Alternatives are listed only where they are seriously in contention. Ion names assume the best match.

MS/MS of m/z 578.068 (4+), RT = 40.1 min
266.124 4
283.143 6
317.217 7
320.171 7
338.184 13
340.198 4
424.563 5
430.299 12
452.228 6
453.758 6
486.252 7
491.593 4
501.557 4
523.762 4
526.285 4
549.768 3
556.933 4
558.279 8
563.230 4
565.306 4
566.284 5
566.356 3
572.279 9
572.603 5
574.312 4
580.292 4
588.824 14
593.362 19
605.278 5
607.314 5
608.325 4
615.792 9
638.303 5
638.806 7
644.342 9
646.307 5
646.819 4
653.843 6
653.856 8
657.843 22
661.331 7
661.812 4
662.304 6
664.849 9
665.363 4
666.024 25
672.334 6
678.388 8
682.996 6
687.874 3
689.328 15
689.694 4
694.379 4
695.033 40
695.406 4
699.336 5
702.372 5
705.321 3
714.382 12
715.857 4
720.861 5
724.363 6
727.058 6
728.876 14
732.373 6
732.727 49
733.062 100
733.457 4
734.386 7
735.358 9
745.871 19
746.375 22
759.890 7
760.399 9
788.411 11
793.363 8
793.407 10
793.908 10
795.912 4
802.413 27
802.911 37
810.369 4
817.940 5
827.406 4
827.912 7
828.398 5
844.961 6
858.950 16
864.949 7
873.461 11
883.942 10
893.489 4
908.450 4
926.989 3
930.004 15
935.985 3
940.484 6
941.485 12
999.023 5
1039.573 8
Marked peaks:
- 317.217: y_3
- 430.299: y_4
- 593.362: y_5
- 1039.573: y_9
- 588.824: y_10²⁺
- 759.890: y_13²⁺
- 873.461: y_15²⁺
- 930.004: y_16²⁺
- 666.024: y_17³⁺
- 695.033: y_18³⁺
- 732.727: y_19³⁺
- 678.388: b_6
- 453.758: b_8²⁺
- 728.876: b_13²⁺
- 486.252: b_13³⁺
- 802.413: b_14²⁺
- 858.950: b_15²⁺
- 940.484: b_16²⁺
- 644.342: y_11-NH3²⁺
- 864.949: y_15-NH3²⁺
- 793.407: b_14-H2O²⁺
- 733.062: y_19³⁺ M+1
- 760.399: y_13²⁺ M+1
- 793.908: b_14-H2O²⁺ M+1
- 802.911: b_14²⁺ M+1
Best match: ILSHINLDVQHGEFIYIIGK (99%)
PTMs: none | Molecular formula: C108H169N27O29 | Calculated mass: 2308.2580 Da | Share of listed intensity explained: 50% | Bond coverage: 15 of 19 | Neutral mass: 2308.243 Da

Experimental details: organism=Flavobacterium sp. F52. Sample details: strain: DSM2064 (UW101); material: whole cells; medium: minimal A medium with glucose. The proteins were cleaved with trypsin. Run on Orbitrap Fusion.